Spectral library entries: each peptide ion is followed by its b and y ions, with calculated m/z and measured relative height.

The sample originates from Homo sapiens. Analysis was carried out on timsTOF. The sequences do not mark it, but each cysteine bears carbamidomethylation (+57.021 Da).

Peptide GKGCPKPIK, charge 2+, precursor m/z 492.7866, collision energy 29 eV
357.250	89	y3
403.176	57	b4
582.397	99	y5
742.428	64	y6
799.449	100	y7
838.460	41	b8

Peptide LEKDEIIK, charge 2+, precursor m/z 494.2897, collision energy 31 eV
486.256	31	b4
502.324	57	y4
615.298	100	b5
617.350	43	y5
728.383	40	b6
745.445	54	y6
841.467	16	b7
874.488	38	y7

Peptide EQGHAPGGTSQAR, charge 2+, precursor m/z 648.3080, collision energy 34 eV
452.189	24	b4
523.226	24	b5
619.316	14	y6
676.337	17	y7
677.300	10	b7
773.390	100	y8
835.369	9	b9
844.427	9	y9
981.486	9	y10
1038.508	15	y11
1121.497	10	b12

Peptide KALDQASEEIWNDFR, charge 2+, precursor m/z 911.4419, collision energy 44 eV
322.187	55	y2
428.250	52	b4
551.257	86	y4
556.309	95	b5
627.346	46	b6
714.378	60	b7
737.337	68	y5
843.421	76	b8
850.421	100	y6
972.463	92	b9
979.463	67	y7
1085.547	39	b10
1108.506	67	y8
1195.538	73	y9
1266.575	35	y10
1394.634	38	y11

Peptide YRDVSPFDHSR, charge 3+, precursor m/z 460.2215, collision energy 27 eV
200.109	42	y3^2
262.151	30	y2
311.153	24	b5^2
320.172	28	b2
379.683	27	y6^2
399.210	17	y3
435.199	38	b3
514.237	98	y4
530.246	27	y9^2
534.267	24	b4
559.257	12	b9^2
621.299	80	b5
661.305	100	y5
758.358	33	y6
845.390	37	y7
865.420	4	b7
980.447	17	b8

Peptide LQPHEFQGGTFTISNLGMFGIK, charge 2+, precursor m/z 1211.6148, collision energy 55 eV
464.287	49	y4
476.262	100	b4
605.304	51	b5
652.349	24	y6
752.373	43	b6
966.508	43	y9
994.474	58	b9
1343.638	20	b12
1456.722	46	b13